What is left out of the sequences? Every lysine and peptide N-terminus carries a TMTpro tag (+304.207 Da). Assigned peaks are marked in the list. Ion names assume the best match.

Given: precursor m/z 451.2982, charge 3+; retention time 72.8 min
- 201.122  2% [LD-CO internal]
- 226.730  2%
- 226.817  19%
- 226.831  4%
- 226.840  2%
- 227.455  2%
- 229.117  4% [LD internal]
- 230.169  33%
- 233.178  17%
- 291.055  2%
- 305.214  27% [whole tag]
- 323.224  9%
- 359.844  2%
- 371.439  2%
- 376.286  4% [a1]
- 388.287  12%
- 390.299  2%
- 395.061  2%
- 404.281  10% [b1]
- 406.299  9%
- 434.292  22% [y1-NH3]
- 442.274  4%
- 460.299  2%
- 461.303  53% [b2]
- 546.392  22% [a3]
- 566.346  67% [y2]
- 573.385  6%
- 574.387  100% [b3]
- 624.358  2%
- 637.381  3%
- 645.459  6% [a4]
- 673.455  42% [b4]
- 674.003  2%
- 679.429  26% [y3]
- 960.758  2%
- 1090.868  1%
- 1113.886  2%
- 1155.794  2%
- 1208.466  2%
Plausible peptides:
1. VGLVLDK (0.90)
Mods: only the fixed ones; Calculated mass: 1350.8732 Da; Intensity explained: 73%; Bonds covered: 5 of 6; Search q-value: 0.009; Measured neutral mass: 1350.873 Da

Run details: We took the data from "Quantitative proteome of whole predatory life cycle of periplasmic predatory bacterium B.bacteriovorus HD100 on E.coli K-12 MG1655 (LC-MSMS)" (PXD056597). Sampled organism(s): Bdellovibrio bacteriovorus HD100. The proteins underwent trypsin digestion. Spectrometer: Orbitrap Fusion Lumos.